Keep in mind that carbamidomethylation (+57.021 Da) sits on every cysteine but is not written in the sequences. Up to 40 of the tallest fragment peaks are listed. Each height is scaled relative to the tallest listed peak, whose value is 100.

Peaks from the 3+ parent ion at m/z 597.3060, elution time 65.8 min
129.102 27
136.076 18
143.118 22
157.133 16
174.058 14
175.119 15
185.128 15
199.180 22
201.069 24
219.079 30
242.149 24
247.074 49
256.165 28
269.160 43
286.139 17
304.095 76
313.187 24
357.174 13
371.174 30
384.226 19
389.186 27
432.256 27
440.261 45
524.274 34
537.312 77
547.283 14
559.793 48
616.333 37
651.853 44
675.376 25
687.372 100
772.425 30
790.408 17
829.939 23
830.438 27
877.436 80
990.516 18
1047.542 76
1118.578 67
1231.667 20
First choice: MDGIAALAGISDKDVASR
Match confidence: 0.99
PTMs: none | Formula: C74H128N22O27S | Calculated monoisotopic mass: 1788.9040 Da | Mass error: -4.4 ppm | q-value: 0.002 | Organism: Nasonia vitripennis | Observed mass: 1788.896 Da | Order not fixed by the main ion series: V15-S17
Fragment ions:
157.133,int. IA-CO
175.119,y1
185.128,int. IA
219.079,a2
242.149,int. GIA
247.074,b2
256.165,int. IAA
286.139,int. DGI
304.095,b3
313.187,int. GIAA
357.174,int. DGIA
432.256,y4
524.274,y10(2+)
547.283,y5
559.793,y11(2+)
616.333,y12(2+)
651.853,y13(2+)
675.376,y6
687.372,y14(2+)
772.425,y16(2+)
790.408,y7
829.939,y17(2+)
830.438,y17(2+)+i
877.436,y8
990.516,y9
1047.542,y10
1118.578,y11
1231.667,y12

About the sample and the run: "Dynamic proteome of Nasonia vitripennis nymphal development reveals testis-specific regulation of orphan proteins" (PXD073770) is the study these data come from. Species: Nasonia vitripennis. The enzyme used for digestion was trypsin. MS used: Q Exactive HF.